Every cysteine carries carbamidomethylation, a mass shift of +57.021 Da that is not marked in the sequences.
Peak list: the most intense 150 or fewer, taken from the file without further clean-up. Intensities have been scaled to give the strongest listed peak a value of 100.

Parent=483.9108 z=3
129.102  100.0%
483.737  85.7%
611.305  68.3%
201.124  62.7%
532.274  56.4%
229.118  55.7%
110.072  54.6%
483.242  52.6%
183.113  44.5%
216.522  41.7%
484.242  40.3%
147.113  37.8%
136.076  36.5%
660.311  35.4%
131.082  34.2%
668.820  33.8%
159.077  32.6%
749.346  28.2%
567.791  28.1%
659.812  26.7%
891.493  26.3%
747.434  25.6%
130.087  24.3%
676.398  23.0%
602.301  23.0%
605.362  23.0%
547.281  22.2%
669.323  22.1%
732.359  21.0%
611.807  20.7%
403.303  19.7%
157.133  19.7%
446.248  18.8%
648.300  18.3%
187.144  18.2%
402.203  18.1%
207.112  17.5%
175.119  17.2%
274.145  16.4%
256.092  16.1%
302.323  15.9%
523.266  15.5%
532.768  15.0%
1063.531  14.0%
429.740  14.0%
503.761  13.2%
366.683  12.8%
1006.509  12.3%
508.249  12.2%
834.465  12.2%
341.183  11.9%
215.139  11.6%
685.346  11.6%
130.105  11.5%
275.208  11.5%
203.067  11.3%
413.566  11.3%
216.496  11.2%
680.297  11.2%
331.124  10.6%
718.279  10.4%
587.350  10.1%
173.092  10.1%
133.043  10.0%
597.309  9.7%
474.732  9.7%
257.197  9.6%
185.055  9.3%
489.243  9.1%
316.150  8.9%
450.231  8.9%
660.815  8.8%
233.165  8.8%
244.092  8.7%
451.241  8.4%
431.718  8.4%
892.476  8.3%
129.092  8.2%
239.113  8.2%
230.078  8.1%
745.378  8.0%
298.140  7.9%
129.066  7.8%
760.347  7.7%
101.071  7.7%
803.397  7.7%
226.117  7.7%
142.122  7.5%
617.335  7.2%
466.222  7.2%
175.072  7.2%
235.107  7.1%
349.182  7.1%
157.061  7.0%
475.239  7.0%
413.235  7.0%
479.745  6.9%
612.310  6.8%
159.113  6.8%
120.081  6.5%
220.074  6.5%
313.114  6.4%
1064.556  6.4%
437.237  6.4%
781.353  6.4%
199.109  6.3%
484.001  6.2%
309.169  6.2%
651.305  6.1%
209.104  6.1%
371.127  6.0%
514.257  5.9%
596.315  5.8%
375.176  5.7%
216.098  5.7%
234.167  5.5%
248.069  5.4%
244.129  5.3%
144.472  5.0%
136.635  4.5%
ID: LDSAGDGSAASDKKK (very high)
Modified residues: none | Elemental formula: C58H100N18O25 | Calculated mass: 1448.7107 Da | Error: -0.1 ppm | Share of listed intensity explained: 50% | Cleavages seen: 13 of 14 | Order not shown by the fragments: S11-D12
Peak assignments: y1 (147.113), y2 (275.208), y3 (403.303), y5 (605.362), y6 (676.398), y7 (747.434), y8 (834.465), y9 (891.493), y9++ (446.248), y10 (1006.509), y10++ (503.761), y11 (1063.531), y11++ (532.274), y12++ (567.791), y13++ (611.305), y14++ (668.820), b2 (229.118), b3 (316.150), y1-H2O (129.102), y1-NH3 (130.087), y2-H2O (257.197), y5-H2O (587.350), y9-H2O++ (437.237), y11-H2O++ (523.266), y13-H2O++ (602.301), y14-H2O++ (659.812), y14-NH3++ (660.311), b3-H2O (298.140), a2 (201.124), internal AG-CO (101.071), internal AG (129.066), internal SA-CO (131.082), internal SA (159.077), internal DS-CO (175.072), internal DS-H2O (185.055), internal DS (203.067), internal SAG (216.098), internal GDG (230.078), internal AGD (244.092), internal DK (244.129), internal DSAG (331.124), y1-H2O iso1 (130.105), y13++ iso1 (611.807), y13++ iso2 (612.310), y14-NH3++ iso1 (660.815), y14++ iso1 (669.323)
Probable second peptide in the scan: YADKENAR (2+), giving y1 (175.119), b2 (235.107), y4 (489.243), y5 (617.335), y6 (732.359), y7 (803.397)

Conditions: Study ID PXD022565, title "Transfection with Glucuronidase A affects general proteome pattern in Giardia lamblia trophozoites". The sample analysed here came from Giardia duodenalis assemblage B. The study tests how stable transfection with a plasmid expressing a foreign gene (E. coli glucuronidase A, GusA, with a puromycin resistance marker) changes the whole proteome of Giardia lamblia WBC6 trophozoites. Untransfected and GusA-transfected trophozoites were compared by label-free shotgun proteomics with three biological replicates each and three repeat injections. Trophozoite pellets lysed in 8 M urea, reduced, alkylated, acetone precipitated, trypsin digested; 500 ng injected in triplicate on EASY-nLC 1000 C18 60 min gradient, Q Exactive HF, top-15 data-dependent acquisition. The sample: strain: WBC6; material: trophozoites; genotype: wild type (untransfected); medium: modified TYI-S-33. Protease used: trypsin. Instrument and fragmentation method: Q Exactive HF, HCD.